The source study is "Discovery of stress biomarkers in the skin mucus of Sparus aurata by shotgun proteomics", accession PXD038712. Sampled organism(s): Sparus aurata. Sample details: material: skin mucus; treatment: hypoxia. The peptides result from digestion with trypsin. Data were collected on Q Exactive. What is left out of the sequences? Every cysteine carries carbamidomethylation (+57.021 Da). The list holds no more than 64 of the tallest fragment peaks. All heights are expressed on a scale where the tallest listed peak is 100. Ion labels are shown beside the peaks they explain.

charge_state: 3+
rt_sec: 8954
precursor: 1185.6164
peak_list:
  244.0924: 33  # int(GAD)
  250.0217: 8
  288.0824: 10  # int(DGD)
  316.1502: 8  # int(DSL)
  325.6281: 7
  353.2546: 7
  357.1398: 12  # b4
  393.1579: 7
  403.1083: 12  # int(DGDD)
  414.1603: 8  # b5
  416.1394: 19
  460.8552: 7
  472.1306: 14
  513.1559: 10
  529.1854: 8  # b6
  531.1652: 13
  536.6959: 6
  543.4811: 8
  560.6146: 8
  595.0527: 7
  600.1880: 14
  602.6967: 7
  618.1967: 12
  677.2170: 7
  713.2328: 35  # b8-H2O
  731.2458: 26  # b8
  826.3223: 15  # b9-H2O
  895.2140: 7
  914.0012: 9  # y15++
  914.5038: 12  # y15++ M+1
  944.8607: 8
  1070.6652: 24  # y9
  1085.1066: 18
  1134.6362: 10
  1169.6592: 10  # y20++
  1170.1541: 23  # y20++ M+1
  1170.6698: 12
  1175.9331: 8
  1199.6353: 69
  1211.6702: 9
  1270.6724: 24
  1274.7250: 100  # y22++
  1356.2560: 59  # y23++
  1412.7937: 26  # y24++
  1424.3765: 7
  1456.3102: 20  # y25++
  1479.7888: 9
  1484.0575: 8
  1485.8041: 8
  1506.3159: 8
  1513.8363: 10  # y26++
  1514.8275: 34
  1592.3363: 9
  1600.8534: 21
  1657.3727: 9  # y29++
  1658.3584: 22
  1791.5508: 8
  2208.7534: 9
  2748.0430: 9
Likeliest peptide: (ac)-AGADGDDSLYPIAVLIDELRNEDVQLRLNSIK (90%)
Mods: acetylation on the N-terminus | Elemental formula: C154H252N42O54 | Precursor error: +0.3 ppm | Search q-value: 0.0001 | Taxon: Sparus aurata